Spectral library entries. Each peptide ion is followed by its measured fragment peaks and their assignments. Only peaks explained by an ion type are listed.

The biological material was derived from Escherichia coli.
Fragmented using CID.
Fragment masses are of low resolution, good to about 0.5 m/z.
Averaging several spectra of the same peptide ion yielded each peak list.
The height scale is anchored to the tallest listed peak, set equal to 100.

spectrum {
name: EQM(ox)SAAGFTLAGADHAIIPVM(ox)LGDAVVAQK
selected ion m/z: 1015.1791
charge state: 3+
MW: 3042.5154
Mass & Rel. Int. (%) & label \\
445.1 & 5.2 & y(4) \\
544.4 & 6.7 & y(5) \\
545.2 & 7.1 & b(5)-H2O \\
615.5 & 8.5 & y(6) \\
622.5 & 62.4 & y(12)++ or y(18)+++ \\
678.8 & 26.1 & y(13)++ \\
771.1 & 6.6 & y(15)++ \\
778.9 & 7.5 & b(16)-H2O++ \\
787.4 & 9.7 & y(8) \\
844.3 & 17.1 & b(17)++ \\
900.9 & 27.3 & b(18)++ \\
961.5 & 20.9 & y(19)++ \\
996.5 & 18.7 & y(20)++ \\
1047.5 & 9.9 & y(10) \\
1103.8 & 17.9 & y(22)++ \\
1177.1 & 6.4 & y(23)++ \\
1205.8 & 65.1 & y(24)++ \\
1241.3 & 45.0 & y(25)++ \\
1242.0 & 40.4 & b(25)-H2O++ or b(25)-NH3++ \\
1243.5 & 100.0 & y(12) \\
1244.6 & 37.9 & y(12) iso1 \\
1320.2 & 5.5 & y(27)++ \\
1356.7 & 22.9 & y(13) \\
1357.6 & 14.3 & y(13) iso1 \\
1393.9 & 13.3 & y(28)++ \\
1670.7 & 13.1 & b(17)-NH3 \\
}
Posterior probability: 0.99